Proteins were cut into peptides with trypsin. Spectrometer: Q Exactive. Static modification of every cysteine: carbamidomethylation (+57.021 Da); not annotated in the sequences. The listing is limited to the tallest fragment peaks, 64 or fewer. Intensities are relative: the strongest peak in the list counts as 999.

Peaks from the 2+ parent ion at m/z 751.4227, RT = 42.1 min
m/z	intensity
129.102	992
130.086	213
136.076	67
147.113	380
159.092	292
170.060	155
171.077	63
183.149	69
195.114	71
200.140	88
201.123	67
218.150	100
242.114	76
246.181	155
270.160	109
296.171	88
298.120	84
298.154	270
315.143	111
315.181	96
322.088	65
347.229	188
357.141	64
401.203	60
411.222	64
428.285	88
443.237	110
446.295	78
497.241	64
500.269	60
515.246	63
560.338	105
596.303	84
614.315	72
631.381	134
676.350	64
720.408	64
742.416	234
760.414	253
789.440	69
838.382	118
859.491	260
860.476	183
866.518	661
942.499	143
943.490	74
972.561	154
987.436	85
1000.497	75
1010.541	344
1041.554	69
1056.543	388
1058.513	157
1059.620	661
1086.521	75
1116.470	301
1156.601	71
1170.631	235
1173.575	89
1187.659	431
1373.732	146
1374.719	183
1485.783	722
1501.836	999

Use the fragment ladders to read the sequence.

The precursor at m/z 751.4227, charge 2+, has a neutral mass of 1500.831 Da.

y ladder (C-terminus first), start = water + proton (19.018):
y1 147.113: +128.095 = K
y2 246.181: +99.068 = V
y3 347.229: +101.048 = T
y4 446.295: +99.066 = V
y5 560.338: +114.043 = N
y6 631.381: +71.043 = A
y7 760.414: +129.033 = E
y8 859.491: +99.077 = V
y9 972.561: +113.070 = L/I
y11 1187.659: +215.098 = a gap that fits N + T, or Q + S (order open)
y12 1373.732: +186.073 = W
From the last y ion to the intact peptide (MH+): 128.11 = K

Start at 1.007 (a proton) and follow the b series from the N-terminus:
b2 315.181: +314.174 = a gap that fits K + W (order open)
b3 443.237: +128.056 = Q
b? 742.416: +299.179 = a gap that fits L/I + W (order open)
b? 942.499: +200.083 = a gap that fits A + E (order open)
b? 1056.543: +114.044 = N

From b 443.237, y 972.561 and the neutral mass: 87.05 = S

Sequence matched: KWQSLVEANVTVK (theoretical mass 1500.830 Da). The ladders do not distinguish L from I.

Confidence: 99%
Interpreted peaks: y1 147.113; y2 246.181; y3 347.229; y4 446.295; y5 560.338; y6 631.381; y7 760.414; y8 859.491; y9 972.561; y10 1059.620; y11 1187.659; y12 1373.732; b2 315.181; b3 443.237; b6 742.416; b8 942.499; b9 1056.543; y1-H2O 129.102; y1-NH3 130.086; y4-H2O 428.285; y11-NH3 1170.631; b2-NH3 298.154; precursor 1501.836; SL internal 201.123; WQ internal 315.143; Imm-W 159.092